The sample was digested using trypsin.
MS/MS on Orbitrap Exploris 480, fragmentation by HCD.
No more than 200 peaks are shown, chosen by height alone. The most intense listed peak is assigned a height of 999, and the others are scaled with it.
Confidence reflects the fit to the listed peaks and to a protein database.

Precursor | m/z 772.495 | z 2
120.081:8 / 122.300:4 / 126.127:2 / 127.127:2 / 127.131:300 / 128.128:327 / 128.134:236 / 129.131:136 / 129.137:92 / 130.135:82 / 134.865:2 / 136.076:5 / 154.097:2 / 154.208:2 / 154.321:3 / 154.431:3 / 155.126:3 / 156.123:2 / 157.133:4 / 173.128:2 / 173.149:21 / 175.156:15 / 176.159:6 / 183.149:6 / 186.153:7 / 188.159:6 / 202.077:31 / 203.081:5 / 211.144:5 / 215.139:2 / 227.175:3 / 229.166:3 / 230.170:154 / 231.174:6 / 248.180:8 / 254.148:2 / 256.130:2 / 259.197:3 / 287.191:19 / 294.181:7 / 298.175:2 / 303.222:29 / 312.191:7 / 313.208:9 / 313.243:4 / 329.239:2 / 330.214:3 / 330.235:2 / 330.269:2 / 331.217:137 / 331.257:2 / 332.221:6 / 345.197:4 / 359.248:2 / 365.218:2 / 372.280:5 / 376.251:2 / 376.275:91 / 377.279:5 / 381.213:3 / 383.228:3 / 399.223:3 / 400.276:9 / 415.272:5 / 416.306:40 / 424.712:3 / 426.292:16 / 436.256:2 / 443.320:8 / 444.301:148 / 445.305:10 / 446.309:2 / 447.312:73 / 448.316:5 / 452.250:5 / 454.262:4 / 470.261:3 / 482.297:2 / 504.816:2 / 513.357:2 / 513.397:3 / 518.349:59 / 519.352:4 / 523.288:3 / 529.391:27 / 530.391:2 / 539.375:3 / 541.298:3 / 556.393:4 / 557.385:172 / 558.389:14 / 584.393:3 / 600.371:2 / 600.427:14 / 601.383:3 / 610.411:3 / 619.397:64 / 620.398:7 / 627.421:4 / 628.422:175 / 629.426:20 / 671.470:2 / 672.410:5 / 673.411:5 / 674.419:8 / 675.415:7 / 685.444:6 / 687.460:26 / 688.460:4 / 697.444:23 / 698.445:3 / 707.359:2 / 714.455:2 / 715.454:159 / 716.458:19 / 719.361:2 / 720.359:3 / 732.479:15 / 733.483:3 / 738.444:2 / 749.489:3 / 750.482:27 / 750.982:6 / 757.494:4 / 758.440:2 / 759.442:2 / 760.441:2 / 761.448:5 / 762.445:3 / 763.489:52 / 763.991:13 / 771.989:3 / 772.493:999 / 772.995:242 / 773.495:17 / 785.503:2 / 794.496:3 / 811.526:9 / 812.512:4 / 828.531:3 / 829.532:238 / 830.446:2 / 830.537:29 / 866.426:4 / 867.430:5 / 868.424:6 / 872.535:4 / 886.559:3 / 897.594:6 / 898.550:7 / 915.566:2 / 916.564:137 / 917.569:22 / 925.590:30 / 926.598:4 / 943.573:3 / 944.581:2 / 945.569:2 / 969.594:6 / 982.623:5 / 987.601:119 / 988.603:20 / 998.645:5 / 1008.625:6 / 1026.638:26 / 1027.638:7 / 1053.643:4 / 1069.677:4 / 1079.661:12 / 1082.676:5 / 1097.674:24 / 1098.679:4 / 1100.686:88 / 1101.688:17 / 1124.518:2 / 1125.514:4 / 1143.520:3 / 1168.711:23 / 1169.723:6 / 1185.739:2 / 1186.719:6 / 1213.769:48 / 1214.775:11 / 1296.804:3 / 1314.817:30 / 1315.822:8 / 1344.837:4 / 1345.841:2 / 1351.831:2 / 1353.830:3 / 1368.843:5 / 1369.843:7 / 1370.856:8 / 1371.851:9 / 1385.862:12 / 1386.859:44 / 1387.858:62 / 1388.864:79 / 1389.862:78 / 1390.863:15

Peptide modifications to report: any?
Yes, modified as follows: a TMT 6/10/11-plex tag on the N-terminus and a TMT 6/10/11-plex tag on K11.

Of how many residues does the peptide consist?
Residues: 11.

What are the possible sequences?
{"[TMT6plex]-TILASPLTAAK[TMT6plex]": "firm"}

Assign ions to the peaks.
- 376.28: y1 +K[TMT6plex]
- 447.31: y2 +A
- 518.35: y3 +A
- 619.40: y4 +T
- 732.48: y5 +L
- 829.53: y6 +P
- 415.27: y6++
- 916.56: y7 +S
- 987.60: y8 +A
- 1100.69: y9 +L
- 1213.77: y10 +I
- 331.22: b1 +[TMT6plex]-T
- 444.30: b2 +I
- 557.39: b3 +L
- 628.42: b4 +A
- 715.45: b5 +S
- 812.51: b6 +P
- 925.59: b7 +L
- 1026.64: b8 +T
- 1097.67: b9 +A
- 1168.71: b10 +A
- 359.25: y1-NH3
- 601.38: y4-H2O
- 811.53: y6-H2O
- 898.55: y7-H2O
- 969.59: y8-H2O
- 1082.68: y9-H2O
- 426.29: b2-H2O
- 539.38: b3-H2O
- 610.41: b4-H2O
- 697.44: b5-H2O
- 794.50: b6-H2O
- 1008.63: b8-H2O
- 1079.66: b9-H2O
- 303.22: a1
- 416.31: a2
- 529.39: a3
- 600.43: a4
- 687.46: a5
- 897.59: a7
- 998.65: a8
- 1069.68: a9
- 763.49: precursor-H2O++
- 772.49: precursor++
- 183.15: int(PL-CO)
- 211.14: int(PL)
- 215.14: int(LT)
- 227.18: int(IL)
- 256.13: int(ASP)
- 294.18: int(PLT-H2O)
- 298.18: int(SPL)
- 312.19: int(PLT)
- 383.23: int(PLTA)
- 399.22: int(SPLT)
- 454.26: int(PLTAA)
- 230.17: whole tag
- 126.13: reporter ion
- 127.13: reporter ion
- 127.13: reporter ion
- 128.13: reporter ion
- 128.13: reporter ion
- 129.13: reporter ion
- 129.14: reporter ion
- 130.14: reporter ion
- 231.17: whole tag M+1
- 332.22: b1 M+1
- 377.28: y1 M+1
- 445.31: b2 M+1
- 446.31: b2 M+2
- 448.32: y2 M+1
- 519.35: y3 M+1
- 530.39: a3 M+1
- 558.39: b3 M+1
- 620.40: y4 M+1
- 629.43: b4 M+1
- 688.46: a5 M+1
- 698.45: b5-H2O M+1
- 716.46: b5 M+1
- 733.48: y5 M+1
- 763.99: precursor-H2O++ M+1
- 773.00: precursor++ M+1
- 773.50: precursor++ M+2
- 830.54: y6 M+1
- 917.57: y7 M+1
- 926.60: b7 M+1
- 988.60: y8 M+1
- 1027.64: b8 M+1
- 1098.68: b9 M+1
- 1101.69: y9 M+1
- 1169.72: b10 M+1
- 1214.78: y10 M+1

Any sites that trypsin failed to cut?
There are none.

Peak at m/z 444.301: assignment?
That peak, m/z 444.301, is b2: the first 2 residues (TI), charge 1+.

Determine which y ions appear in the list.
y1, y2, y3, y4, y5, y6, y7, y8, y9 and y10.

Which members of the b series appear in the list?
b1, b2, b3, b4, b5, b6, b7, b8, b9 and b10.